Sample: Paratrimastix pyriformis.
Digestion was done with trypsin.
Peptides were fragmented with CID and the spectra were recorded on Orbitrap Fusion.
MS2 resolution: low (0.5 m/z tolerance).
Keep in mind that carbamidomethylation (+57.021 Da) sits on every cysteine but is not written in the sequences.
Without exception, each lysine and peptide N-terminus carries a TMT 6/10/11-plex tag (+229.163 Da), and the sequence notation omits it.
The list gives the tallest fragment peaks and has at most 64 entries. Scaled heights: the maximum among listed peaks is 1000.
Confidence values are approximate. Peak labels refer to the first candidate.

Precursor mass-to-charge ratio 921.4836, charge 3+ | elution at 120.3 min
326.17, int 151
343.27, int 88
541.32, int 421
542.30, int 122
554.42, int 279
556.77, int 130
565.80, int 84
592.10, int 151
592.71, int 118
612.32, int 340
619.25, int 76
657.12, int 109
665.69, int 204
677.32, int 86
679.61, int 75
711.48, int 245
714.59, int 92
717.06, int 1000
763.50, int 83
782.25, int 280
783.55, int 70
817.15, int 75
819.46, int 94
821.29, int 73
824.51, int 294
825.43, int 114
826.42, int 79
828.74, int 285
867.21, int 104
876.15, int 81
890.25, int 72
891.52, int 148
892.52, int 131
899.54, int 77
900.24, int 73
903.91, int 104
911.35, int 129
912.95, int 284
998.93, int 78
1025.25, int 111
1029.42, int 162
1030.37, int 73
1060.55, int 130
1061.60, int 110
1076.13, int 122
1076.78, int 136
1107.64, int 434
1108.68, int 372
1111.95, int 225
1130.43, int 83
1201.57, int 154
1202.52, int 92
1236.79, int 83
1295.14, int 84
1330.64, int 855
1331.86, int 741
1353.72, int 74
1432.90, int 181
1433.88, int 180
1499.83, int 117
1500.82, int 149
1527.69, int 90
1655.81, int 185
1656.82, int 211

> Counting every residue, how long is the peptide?
It has 24 residues.

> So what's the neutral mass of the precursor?
First m/z − 1.00728, then × 3: 2761.429 Da.

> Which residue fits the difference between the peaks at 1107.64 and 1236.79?
The peaks are 129.15 apart, matching glutamate (E) with residue mass 129.04.

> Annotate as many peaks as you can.
541.32 -> y5+, 612.32 -> y6+ +A, 711.48 -> y7+ +V, 824.51 -> y8+ +I, 1107.64 -> y11+ +PSV, 554.42 -> y11++, 1236.79 -> y12+ +E, 619.25 -> y12++, 1432.90 -> y14+ +PV, 717.06 -> y14++, 817.15 -> y16++ +AE, 1025.25 -> y20++, 900.24 -> b6+, 1029.42 -> b7+ +E, 1130.43 -> b8+ +T, 565.80 -> b8++, 1201.57 -> b9+ +A, 1330.64 -> b10+ +E, 1655.81 -> b13+ +PVE, 828.74 -> b13++, 1076.13 -> b18++, 1111.95 -> b19++ +A, 1295.14 -> b23++, 819.46 -> b13-H2O++, 542.30 -> y5+ isotope, 825.43 -> y8+ isotope, 1030.37 -> b7+ isotope, 1108.68 -> y11+ isotope, 1433.88 -> y14+ isotope, 1656.82 -> b13+ isotope

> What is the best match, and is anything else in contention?
#1 EPEEDAETAEPVEPSVIVAPVAVR	very high

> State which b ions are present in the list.
b6, b7, b8, b9, b10, b13, b18, b19 and b23.